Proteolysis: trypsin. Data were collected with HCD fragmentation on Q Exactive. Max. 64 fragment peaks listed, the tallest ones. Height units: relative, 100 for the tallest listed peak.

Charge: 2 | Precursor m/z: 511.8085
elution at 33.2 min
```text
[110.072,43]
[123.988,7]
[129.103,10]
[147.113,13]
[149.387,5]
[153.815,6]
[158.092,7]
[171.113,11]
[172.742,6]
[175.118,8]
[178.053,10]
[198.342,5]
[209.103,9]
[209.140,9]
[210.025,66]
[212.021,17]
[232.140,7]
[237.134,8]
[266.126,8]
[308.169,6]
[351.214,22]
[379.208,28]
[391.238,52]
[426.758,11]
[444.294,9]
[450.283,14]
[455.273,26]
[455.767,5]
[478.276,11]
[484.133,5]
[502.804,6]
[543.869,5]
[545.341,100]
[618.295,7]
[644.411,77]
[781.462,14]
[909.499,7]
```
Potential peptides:
1) LGAHVTVIGR, 0.99
Modifications: none | Cleavages seen: 8 of 9 | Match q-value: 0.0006 | Order not fixed by the main ion series: V7-I8
Identified fragments: 110.072 [imm. H], 158.092 [y1-NH3], 171.113 [b2], 175.118 [y1], 209.103 [internal-AH], 209.140 [internal-HV-CO], 232.140 [y2], 237.134 [internal-HV], 266.126 [internal-GAH], 308.169 [internal-AHV], 351.214 [a4], 379.208 [b4], 391.238 [y7^2], 426.758 [y8^2], 444.294 [y4], 450.283 [a5], 455.273 [y9^2], 478.276 [b5], 502.804 [p-H2O^2], 545.341 [y5], 644.411 [y6], 781.462 [y7]